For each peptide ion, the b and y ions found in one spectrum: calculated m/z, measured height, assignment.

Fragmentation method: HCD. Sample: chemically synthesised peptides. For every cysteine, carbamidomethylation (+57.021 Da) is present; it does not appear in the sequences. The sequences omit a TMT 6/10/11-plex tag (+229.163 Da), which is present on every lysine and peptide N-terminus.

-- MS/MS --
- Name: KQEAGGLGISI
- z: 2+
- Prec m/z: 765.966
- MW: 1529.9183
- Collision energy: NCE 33
m/z: 132.102 I: 2 ion: y1
m/z: 219.134 I: 14 ion: y2
m/z: 486.798 I: 4 ion: b5^2+
m/z: 515.308 I: 16 ion: b6^2+
m/z: 571.850 I: 26 ion: b7^2+
m/z: 587.428 I: 3 ion: b1
m/z: 600.361 I: 100 ion: b8^2+
m/z: 656.903 I: 46 ion: b9^2+
m/z: 700.419 I: 20 ion: b10^2+
m/z: 715.487 I: 1 ion: b2
m/z: 844.529 I: 2 ion: b3
m/z: 915.566 I: 2 ion: b4
m/z: 972.588 I: 1 ion: b5
m/z: 1029.609 I: 2 ion: b6
m/z: 1142.693 I: 2 ion: b7
m/z: 1199.715 I: 3 ion: b8

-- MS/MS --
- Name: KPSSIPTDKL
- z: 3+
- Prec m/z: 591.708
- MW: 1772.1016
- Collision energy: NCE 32
m/z: 294.218 I: 26 ion: b1^2+
m/z: 342.744 I: 1 ion: b2^2+
m/z: 386.260 I: 6 ion: b3^2+
m/z: 401.747 I: 36 ion: y5^2+
m/z: 429.776 I: 41 ion: b4^2+
m/z: 458.289 I: 2 ion: y6^2+
m/z: 486.318 I: 100 ion: b5^2+
m/z: 489.360 I: 26 ion: y2
m/z: 534.845 I: 3 ion: b6^2+
m/z: 585.368 I: 7 ion: b7^2+
m/z: 587.428 I: 13 ion: b1
m/z: 593.848 I: 3 ion: y9^2+
m/z: 604.387 I: 8 ion: y3
m/z: 642.882 I: 27 ion: b8^2+
m/z: 705.434 I: 7 ion: y4
m/z: 802.487 I: 51 ion: y5
m/z: 858.545 I: 4 ion: b4
m/z: 915.571 I: 2 ion: y6
m/z: 971.629 I: 9 ion: b5
m/z: 1002.603 I: 1 ion: y7
m/z: 1186.688 I: 5 ion: y9

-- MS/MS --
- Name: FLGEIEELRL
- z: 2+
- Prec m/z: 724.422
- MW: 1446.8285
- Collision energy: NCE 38
m/z: 132.102 I: 2 ion: y1
m/z: 288.203 I: 50 ion: y2
m/z: 377.239 I: 79 ion: b1
m/z: 401.287 I: 100 ion: y3
m/z: 490.323 I: 34 ion: b2
m/z: 530.330 I: 27 ion: y4
m/z: 547.344 I: 14 ion: b3
m/z: 658.874 I: 31 ion: b9^2+
m/z: 659.372 I: 27 ion: y5
m/z: 676.387 I: 86 ion: b4
m/z: 772.456 I: 24 ion: y6
m/z: 789.471 I: 42 ion: b5
m/z: 901.499 I: 5 ion: y7
m/z: 918.513 I: 54 ion: b6
m/z: 958.520 I: 46 ion: y8
m/z: 1047.556 I: 61 ion: b7
m/z: 1071.604 I: 38 ion: y9
m/z: 1160.640 I: 10 ion: b8

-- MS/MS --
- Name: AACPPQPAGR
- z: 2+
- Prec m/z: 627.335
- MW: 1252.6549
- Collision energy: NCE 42
m/z: 175.119 I: 35 ion: y1
m/z: 232.140 I: 4 ion: y2
m/z: 301.207 I: 41 ion: b1
m/z: 361.701 I: 4 ion: y7^2+
m/z: 372.244 I: 38 ion: b2
m/z: 400.230 I: 22 ion: y4
m/z: 532.275 I: 100 ion: b3
m/z: 625.342 I: 12 ion: y6
m/z: 629.328 I: 5 ion: b4
m/z: 722.394 I: 54 ion: y7
m/z: 854.439 I: 16 ion: b6
m/z: 882.425 I: 14 ion: y8
m/z: 953.462 I: 17 ion: y9

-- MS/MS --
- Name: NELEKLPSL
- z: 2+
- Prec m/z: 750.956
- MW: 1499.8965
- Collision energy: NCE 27
m/z: 316.187 I: 14 ion: y3
m/z: 344.213 I: 7 ion: b1
m/z: 429.271 I: 2 ion: y4
m/z: 473.256 I: 12 ion: b2
m/z: 536.824 I: 17 ion: b5^2+
m/z: 586.340 I: 7 ion: b3
m/z: 593.366 I: 100 ion: b6^2+
m/z: 641.892 I: 7 ion: b7^2+
m/z: 685.408 I: 23 ion: b8^2+
m/z: 715.382 I: 10 ion: b4
m/z: 786.529 I: 10 ion: y5
m/z: 915.571 I: 4 ion: y6
m/z: 1028.655 I: 7 ion: y7
m/z: 1072.640 I: 3 ion: b5
m/z: 1157.698 I: 3 ion: y8
m/z: 1185.724 I: 8 ion: b6

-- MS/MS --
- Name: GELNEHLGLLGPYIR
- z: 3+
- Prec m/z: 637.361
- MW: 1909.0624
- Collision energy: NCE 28
m/z: 175.119 I: 3 ion: y1
m/z: 416.234 I: 2 ion: b2
m/z: 455.235 I: 100 ion: b6^2+
m/z: 511.777 I: 44 ion: b7^2+
m/z: 529.318 I: 2 ion: b3
m/z: 540.288 I: 44 ion: b8^2+
m/z: 548.319 I: 8 ion: y4
m/z: 569.840 I: 8 ion: y10^2+
m/z: 596.830 I: 40 ion: b9^2+
m/z: 605.341 I: 39 ion: y5
m/z: 634.362 I: 2 ion: y11^2+
m/z: 643.361 I: 8 ion: b4
m/z: 653.372 I: 25 ion: b10^2+
m/z: 681.883 I: 9 ion: b11^2+
m/z: 718.425 I: 23 ion: y6
m/z: 747.925 I: 1 ion: y13^2+
m/z: 772.404 I: 36 ion: b5
m/z: 811.941 I: 4 ion: b13^2+
m/z: 812.446 I: 3 ion: y14^2+
m/z: 831.509 I: 10 ion: y7
m/z: 868.483 I: 2 ion: b14^2+
m/z: 888.530 I: 71 ion: y8
m/z: 909.463 I: 5 ion: b6
m/z: 1001.614 I: 25 ion: y9

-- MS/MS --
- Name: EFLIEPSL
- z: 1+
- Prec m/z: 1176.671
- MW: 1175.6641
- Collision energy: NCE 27
m/z: 316.187 I: 3 ion: y3
m/z: 359.213 I: 6 ion: b1
m/z: 506.281 I: 10 ion: b2
m/z: 619.365 I: 29 ion: b3
m/z: 732.449 I: 41 ion: b4
m/z: 818.466 I: 1 ion: y7
m/z: 861.492 I: 100 ion: b5
m/z: 958.545 I: 3 ion: b6
m/z: 1045.577 I: 4 ion: b7

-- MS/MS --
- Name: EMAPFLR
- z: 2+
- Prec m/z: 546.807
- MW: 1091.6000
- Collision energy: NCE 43
m/z: 175.119 I: 77 ion: y1
m/z: 288.203 I: 7 ion: y2
m/z: 359.213 I: 37 ion: b1
m/z: 435.271 I: 2 ion: y3
m/z: 490.253 I: 46 ion: b2
m/z: 532.324 I: 15 ion: y4
m/z: 561.290 I: 100 ion: b3
m/z: 603.361 I: 9 ion: y5
m/z: 658.343 I: 13 ion: b4
m/z: 734.402 I: 20 ion: y6
m/z: 805.412 I: 22 ion: b5

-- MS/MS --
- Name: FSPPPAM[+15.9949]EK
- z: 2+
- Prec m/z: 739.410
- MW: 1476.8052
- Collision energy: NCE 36
m/z: 376.276 I: 23 ion: y1
m/z: 377.239 I: 63 ion: b1
m/z: 410.725 I: 5 ion: y5^2+
m/z: 459.252 I: 24 ion: y6^2+
m/z: 464.271 I: 100 ion: b2
m/z: 505.318 I: 12 ion: y2
m/z: 507.778 I: 24 ion: y7^2+
m/z: 551.294 I: 1 ion: y8^2+
m/z: 561.323 I: 9 ion: b3
m/z: 652.354 I: 4 ion: y3
m/z: 658.376 I: 3 ion: b4
m/z: 723.391 I: 1 ion: y4
m/z: 820.444 I: 10 ion: y5
m/z: 826.466 I: 6 ion: b6
m/z: 917.496 I: 17 ion: y6
m/z: 1014.549 I: 30 ion: y7
m/z: 1101.581 I: 12 ion: y8

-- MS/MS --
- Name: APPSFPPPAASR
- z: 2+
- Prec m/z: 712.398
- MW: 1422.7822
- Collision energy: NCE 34
m/z: 175.119 I: 13 ion: y1
m/z: 299.669 I: 2 ion: y6^2+
m/z: 301.207 I: 83 ion: b1
m/z: 348.195 I: 7 ion: y7^2+
m/z: 398.260 I: 7 ion: b2
m/z: 421.730 I: 2 ion: y8^2+
m/z: 501.278 I: 2 ion: y5
m/z: 513.772 I: 9 ion: y10^2+
m/z: 562.298 I: 100 ion: y11^2+
m/z: 582.345 I: 5 ion: b4
m/z: 598.331 I: 8 ion: y6
m/z: 695.383 I: 39 ion: y7
m/z: 729.413 I: 19 ion: b5
m/z: 842.452 I: 6 ion: y8
m/z: 929.484 I: 8 ion: y9
m/z: 1026.537 I: 17 ion: y10
m/z: 1123.589 I: 66 ion: y11

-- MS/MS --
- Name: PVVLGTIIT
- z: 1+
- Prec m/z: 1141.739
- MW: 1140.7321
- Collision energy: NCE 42
m/z: 327.223 I: 6 ion: b1
m/z: 426.291 I: 100 ion: b2
m/z: 525.360 I: 64 ion: b3
m/z: 638.444 I: 22 ion: b4
m/z: 695.465 I: 29 ion: b5
m/z: 796.513 I: 13 ion: b6
m/z: 909.597 I: 1 ion: b7

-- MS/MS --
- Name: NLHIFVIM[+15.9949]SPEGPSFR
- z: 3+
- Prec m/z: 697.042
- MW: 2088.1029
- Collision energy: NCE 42
m/z: 175.119 I: 10 ion: y1
m/z: 297.682 I: 100 ion: b3^2+
m/z: 322.187 I: 3 ion: y2
m/z: 344.213 I: 16 ion: b1
m/z: 354.224 I: 55 ion: b4^2+
m/z: 395.198 I: 3 ion: y7^2+
m/z: 409.219 I: 1 ion: y3
m/z: 427.758 I: 28 ion: b5^2+
m/z: 457.297 I: 55 ion: b2
m/z: 477.292 I: 8 ion: b6^2+
m/z: 506.272 I: 5 ion: y4
m/z: 563.294 I: 31 ion: y5
m/z: 594.356 I: 71 ion: b3
m/z: 692.336 I: 5 ion: y6
m/z: 707.440 I: 13 ion: b4
m/z: 789.389 I: 18 ion: y7
m/z: 854.509 I: 7 ion: b5
m/z: 876.421 I: 12 ion: y8
m/z: 953.577 I: 2 ion: b6
m/z: 1023.456 I: 2 ion: y9

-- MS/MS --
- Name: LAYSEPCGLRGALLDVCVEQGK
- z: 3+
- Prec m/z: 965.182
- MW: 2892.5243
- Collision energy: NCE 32
m/z: 343.254 I: 49 ion: b1
m/z: 376.276 I: 27 ion: y1
m/z: 414.291 I: 23 ion: b2
m/z: 433.297 I: 18 ion: y2
m/z: 561.356 I: 22 ion: y3
m/z: 577.355 I: 14 ion: b3
m/z: 664.387 I: 8 ion: b4
m/z: 688.863 I: 11 ion: b10^2+
m/z: 690.398 I: 17 ion: y4
m/z: 717.374 I: 3 ion: b11^2+
m/z: 752.893 I: 3 ion: b12^2+
m/z: 789.467 I: 11 ion: y5
m/z: 793.429 I: 39 ion: b5
m/z: 809.435 I: 8 ion: b13^2+
m/z: 837.464 I: 3 ion: y13^2+
m/z: 865.977 I: 5 ion: b14^2+
m/z: 890.482 I: 5 ion: b6
m/z: 923.490 I: 100 ion: b15^2+
m/z: 949.497 I: 16 ion: y6
m/z: 973.024 I: 14 ion: b16^2+
m/z: 1048.566 I: 48 ion: y7
m/z: 1051.058 I: 64 ion: y17^2+
m/z: 1053.040 I: 12 ion: b17^2+
m/z: 1102.574 I: 10 ion: b18^2+
m/z: 1107.534 I: 3 ion: b8
m/z: 1115.580 I: 4 ion: y18^2+
m/z: 1159.096 I: 19 ion: y19^2+
m/z: 1163.593 I: 11 ion: y8
m/z: 1167.095 I: 14 ion: b19^2+
m/z: 1220.618 I: 3 ion: b9
m/z: 1231.125 I: 8 ion: b20^2+
m/z: 1240.627 I: 26 ion: y20^2+
m/z: 1259.635 I: 5 ion: b21^2+
m/z: 1276.146 I: 40 ion: y21^2+
m/z: 1389.761 I: 2 ion: y10
m/z: 1517.819 I: 5 ion: y12